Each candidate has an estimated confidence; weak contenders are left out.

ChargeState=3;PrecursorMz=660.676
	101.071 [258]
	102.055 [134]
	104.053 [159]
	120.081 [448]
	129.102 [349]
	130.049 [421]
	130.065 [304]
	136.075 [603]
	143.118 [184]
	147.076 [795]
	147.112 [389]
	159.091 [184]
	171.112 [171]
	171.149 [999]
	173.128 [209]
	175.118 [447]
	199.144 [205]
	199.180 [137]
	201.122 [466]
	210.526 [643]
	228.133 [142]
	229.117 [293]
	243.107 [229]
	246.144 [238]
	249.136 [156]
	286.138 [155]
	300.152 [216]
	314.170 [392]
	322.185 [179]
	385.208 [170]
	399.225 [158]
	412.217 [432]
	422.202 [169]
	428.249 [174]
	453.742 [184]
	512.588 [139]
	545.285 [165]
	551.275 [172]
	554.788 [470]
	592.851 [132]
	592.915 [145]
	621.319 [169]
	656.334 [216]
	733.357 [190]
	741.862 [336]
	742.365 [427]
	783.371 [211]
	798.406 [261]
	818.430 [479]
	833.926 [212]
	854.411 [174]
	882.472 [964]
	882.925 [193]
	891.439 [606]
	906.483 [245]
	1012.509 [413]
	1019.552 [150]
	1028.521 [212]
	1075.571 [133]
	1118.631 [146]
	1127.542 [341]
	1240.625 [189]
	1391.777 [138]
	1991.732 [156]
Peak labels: 175.118 is y1; 551.275 is y5; 818.430 is y8; 1012.509 is y10; 1127.542 is y11; 1240.625 is y12; 656.334 is y13²⁺; 741.862 is y15²⁺; 798.406 is y16²⁺; 833.926 is y17²⁺; 891.439 is y18²⁺; 199.144 is b2; 314.170 is b3; 385.208 is b4; 733.357 is y15-NH3²⁺; 882.925 is y18-NH3²⁺; 171.149 is a2; 243.107 is int(GNA); 286.138 is int(VDA); 300.152 is int(DAL); 399.225 is int(VDAL); 742.365 is y15²⁺+i
Likeliest peptide: VVDALGNAIDGHGPITSSTR
Reliability: 0.99
Alternative assignments: none in contention
Mods: none
Chemical formula: C83H138N26O30
Intensity explained: 38%
Protein match: ATP synthase subunit alpha (LOC116299282, A0A6P8ICY6)
Order not shown by the fragments: G6-N7, G11-H12, G13-I15, T16-T19

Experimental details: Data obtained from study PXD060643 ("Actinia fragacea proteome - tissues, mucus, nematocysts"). Organism(s): Actinia fragacea. The digest was prepared with trypsin. The experiment used Q Exactive HF as its mass spectrometer.